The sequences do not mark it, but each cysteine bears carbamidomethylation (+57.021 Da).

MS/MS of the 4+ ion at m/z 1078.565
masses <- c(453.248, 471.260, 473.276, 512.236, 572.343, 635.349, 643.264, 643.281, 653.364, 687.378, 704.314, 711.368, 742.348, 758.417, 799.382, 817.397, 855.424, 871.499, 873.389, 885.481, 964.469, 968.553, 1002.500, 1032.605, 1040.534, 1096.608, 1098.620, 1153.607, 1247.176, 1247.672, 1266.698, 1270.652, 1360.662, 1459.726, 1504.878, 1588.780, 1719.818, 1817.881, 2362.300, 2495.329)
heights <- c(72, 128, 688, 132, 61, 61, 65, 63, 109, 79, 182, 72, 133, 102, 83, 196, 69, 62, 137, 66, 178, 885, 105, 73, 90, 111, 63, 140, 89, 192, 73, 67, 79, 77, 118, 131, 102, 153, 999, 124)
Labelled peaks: 512.236 PEGVE internal; 643.281 PEGVEM internal; 687.378 y6; 704.314 b7; 758.417 y7; 799.382 b8-H2O; 817.397 b8; 871.499 y8; 964.469 b9; 968.553 y9; 1096.608 y10; 1247.176 y23^2+; 1247.672 y23^2+ isotope; 1360.662 b13; 1459.726 b14; 1588.780 b15; 1719.818 b16; 2362.300 y22
Potential peptides: {"TTDVTGEIFLPEGVEMVMPGDNLTITVELLQPIALNDGLR": "90%"}
Mods: none
Chemical formula: C190H312N46O63S2
Calculated monoisotopic mass: 4310.2066 Da
Explained intensity: 58%
Cleavages seen: 14 of 39

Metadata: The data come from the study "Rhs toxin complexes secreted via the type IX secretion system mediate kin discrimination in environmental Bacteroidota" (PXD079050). The sample was prepared from Chryseobacterium nematophagum. Experimental condition: material: culture supernatant (secreted proteins); time: overnight culture; extract: TCA precipitation. The sample was digested using trypsin. Data were collected on timsTOF HT.